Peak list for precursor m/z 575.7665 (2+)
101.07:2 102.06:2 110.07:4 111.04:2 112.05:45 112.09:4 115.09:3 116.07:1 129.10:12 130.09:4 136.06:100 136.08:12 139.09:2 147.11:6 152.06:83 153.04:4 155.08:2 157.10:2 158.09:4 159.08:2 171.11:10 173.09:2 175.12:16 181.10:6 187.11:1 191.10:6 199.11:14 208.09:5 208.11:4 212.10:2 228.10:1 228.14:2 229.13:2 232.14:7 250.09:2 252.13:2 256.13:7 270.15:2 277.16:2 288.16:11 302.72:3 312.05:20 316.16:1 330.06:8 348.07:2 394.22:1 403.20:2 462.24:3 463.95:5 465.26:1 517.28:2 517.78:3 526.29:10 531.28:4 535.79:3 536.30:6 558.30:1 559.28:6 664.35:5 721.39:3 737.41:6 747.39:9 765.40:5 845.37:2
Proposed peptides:
1) GRAPTAQT[+79.9663]PTA | low, 50%
2) GRAPT[+79.9663]AQTPTA | very low, 10%
The doubt is over which residue is modified.
Identified fragments (top candidate): 191.10: y2; 288.16: y3; 173.09: y2-H2O; 270.15: y3-H2O; 465.26: b5-H2O; 536.30: b6-H2O; 664.35: b7-H2O; 765.40: b8-H3PO4; 845.37: b8-H2O; 101.07: immonium Q; 112.09: immonium R-NH3

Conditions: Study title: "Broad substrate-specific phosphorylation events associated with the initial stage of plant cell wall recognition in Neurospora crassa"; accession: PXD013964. The sample is from Neurospora crassa. Recorded for this sample: strain: FGSC 2489; genotype: wild type; medium: Vogel's salts, pre-grown on 2% sucrose; treatment: D-galacturonic acid + L-rhamnose; dose: 1 mM each; time: 2 minute; extract: IMAC phosphopeptide enrichment. The enzyme used for digestion was trypsin. The instrument in this experiment was Q Exactive.